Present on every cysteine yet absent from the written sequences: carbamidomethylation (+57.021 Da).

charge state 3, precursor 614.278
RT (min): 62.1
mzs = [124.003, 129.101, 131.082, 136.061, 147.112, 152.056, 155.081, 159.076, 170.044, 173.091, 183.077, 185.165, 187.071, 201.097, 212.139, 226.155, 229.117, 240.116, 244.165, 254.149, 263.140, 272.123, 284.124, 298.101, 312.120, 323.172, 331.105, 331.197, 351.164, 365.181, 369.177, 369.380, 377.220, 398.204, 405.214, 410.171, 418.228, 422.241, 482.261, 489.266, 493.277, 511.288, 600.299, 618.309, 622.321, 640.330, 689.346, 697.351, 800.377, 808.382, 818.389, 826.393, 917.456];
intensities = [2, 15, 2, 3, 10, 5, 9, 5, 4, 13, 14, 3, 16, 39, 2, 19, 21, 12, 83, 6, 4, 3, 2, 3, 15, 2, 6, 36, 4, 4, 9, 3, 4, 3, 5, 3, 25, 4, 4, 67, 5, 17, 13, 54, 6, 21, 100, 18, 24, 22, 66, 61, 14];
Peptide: ASLGS[Phospho]LEGEVEAEASSPK (very likely); else AS[Phospho]LGSLEGEVEAEASSPK (long shot)
The site of the modification is ambiguous.
PTMs: phosphorylation on S5
Molecular formula: C73H122N19O34P
Bonds covered: 10 of 17
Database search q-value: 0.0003
Precursor neutral mass: 1839.812 Da
Order not shown by the fragments: A1-S2, L3-E9
Fragment assignments, taking the likeliest candidate: y1 = 147.112; y2 = 244.165; y3 = 331.197; y4 = 418.228; y5 = 489.266; y6 = 618.309; y7 = 689.346; y8 = 818.389; y9 = 917.456; b2 = 159.076; y1-H2O = 129.101; y2-H2O = 226.155; y6-H2O = 600.299; y8-H2O = 800.377; b3-H2O = 254.149; b5-H3PO4 = 398.204; b6-H3PO4 = 511.288; b7-H3PO4 = 640.330; b8-H3PO4 = 697.351; b9-H3PO4 = 826.393; a2 = 131.082; int EG = 187.071; int EV = 229.117; int AEA = 272.123

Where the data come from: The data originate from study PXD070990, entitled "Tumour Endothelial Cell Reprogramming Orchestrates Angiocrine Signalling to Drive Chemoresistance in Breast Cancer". Sample from Mus musculus. Sample conditions: strain: MMTV-PyMT tumour-derived cancer cells; material: cultured tumour epithelial cells; time: 2 days; extract: phosphopeptides (TiO2 enrichment). enzyme=trypsin. Mass spectrometer used: Q Exactive.